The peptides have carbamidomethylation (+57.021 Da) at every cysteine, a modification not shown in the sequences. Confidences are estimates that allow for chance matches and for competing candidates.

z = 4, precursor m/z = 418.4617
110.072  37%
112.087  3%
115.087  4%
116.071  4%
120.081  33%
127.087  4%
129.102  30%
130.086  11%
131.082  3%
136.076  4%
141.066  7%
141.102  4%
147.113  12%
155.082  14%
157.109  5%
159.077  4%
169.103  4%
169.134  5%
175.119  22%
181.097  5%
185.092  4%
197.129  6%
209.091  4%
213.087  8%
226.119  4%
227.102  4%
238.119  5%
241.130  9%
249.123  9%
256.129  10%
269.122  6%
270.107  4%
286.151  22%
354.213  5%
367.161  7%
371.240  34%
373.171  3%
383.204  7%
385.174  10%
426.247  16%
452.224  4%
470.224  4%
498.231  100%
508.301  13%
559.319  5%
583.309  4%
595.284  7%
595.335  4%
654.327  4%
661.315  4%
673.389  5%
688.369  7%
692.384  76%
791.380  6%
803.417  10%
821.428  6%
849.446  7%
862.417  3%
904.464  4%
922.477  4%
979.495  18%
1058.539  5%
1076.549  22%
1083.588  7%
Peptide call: REPDPPGTEPSHPVR [confident, 99%]
Chemical formula: C71H111N23O24
Calculated monoisotopic mass: 1669.8172 Da
Error: +0.3 ppm
Explained intensity: 70%
Backbone bonds with an ion: 12 of 14
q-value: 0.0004
Order taken from the database: R1-E2, P13-V14
Peaks accounted for: y1 (175.119), y3 (371.240), y4 (508.301), y5 (595.335), y6 (692.384), y7 (821.428), y8 (922.477), y9 (979.495), y10 (1076.549), b2 (286.151), b3 (383.204), b4 (498.231), b5 (595.284), y1-H2O (157.109), y3-NH3 (354.213), y7-H2O (803.417), y8-H2O (904.464), y10-H2O (1058.539), b2-NH3 (269.122), int. PG-CO (127.087), int. GT-CO (131.082), int. GT-H2O (141.066), int. PG (155.082), int. GT (159.077), int. PV-CO (169.134), int. PS (185.092), int. PV (197.129), int. EP-H2O (209.091), int. PD (213.087), int. EP (227.102), int. PGT-H2O (238.119), int. PGT (256.129), int. DPPG (367.161), int. PGTE (385.174), Imm-H (110.072), Imm-R-NH3 (112.087)

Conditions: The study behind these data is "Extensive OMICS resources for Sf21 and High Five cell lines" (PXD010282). The study covers Spodoptera frugiperda and Trichoplusia ni. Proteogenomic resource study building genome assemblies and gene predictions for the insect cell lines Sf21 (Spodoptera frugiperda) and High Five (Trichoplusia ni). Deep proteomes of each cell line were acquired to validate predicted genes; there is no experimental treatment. Experimental condition: strain: Sf21; material: cells; extract: tryptic peptides, high pH reversed-phase prefractionated; method: MaxQuant Andromeda peak list, HCD FTMS. Proteolytic enzyme: trypsin. Fragment peaks have been charge-reduced to 1+ wherever their charge could be determined.